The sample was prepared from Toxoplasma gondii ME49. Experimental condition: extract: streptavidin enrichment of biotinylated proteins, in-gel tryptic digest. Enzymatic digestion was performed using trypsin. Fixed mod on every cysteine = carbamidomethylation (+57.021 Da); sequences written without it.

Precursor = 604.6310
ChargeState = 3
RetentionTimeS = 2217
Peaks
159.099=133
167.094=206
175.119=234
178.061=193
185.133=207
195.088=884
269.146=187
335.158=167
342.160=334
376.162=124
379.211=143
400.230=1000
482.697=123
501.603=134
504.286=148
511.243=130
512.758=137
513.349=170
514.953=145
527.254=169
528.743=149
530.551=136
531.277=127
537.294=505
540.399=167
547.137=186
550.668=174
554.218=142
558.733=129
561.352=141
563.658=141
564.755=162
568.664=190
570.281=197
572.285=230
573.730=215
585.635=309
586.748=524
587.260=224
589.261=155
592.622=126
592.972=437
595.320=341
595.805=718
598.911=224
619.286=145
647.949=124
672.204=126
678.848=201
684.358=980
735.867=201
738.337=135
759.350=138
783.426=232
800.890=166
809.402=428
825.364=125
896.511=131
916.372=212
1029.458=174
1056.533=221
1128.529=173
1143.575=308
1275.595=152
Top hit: GHFNNVSCLVFHPQR
Match confidence: 99%
Mods: only the fixed ones
Molecular formula: C80H118N26O21S
Theoretical neutral mass: 1810.8686 Da
Intensity explained: 49%
Bond coverage: 11 of 14
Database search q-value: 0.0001
Protein match: Coatomer protein complex, subunit alpha, putative (TGME49_240650, A0A125YGM1)
Residues the ladder does not order: G1-H2, N5-V6, P13-Q14
Marked peaks: 400.230 (y3), 684.358 (y5), 195.088 (b2), 537.294 (y4), 809.402 (y13²⁺), 342.160 (b3), 1143.575 (y9), 175.119 (y1), 783.426 (y6), 572.285 (y9²⁺), 1056.533 (y8), 916.372 (b8), 167.094 (a2), 678.848 (y11²⁺), 735.867 (y12²⁺), 269.146 (y4²⁺), 1029.458 (b9), 1128.529 (b10), 335.158 (b6²⁺), 800.890 (y13-NH3²⁺), 1275.595 (b11), 738.337 (b7-H2O), 896.511 (y7), 376.162 (internal FNN)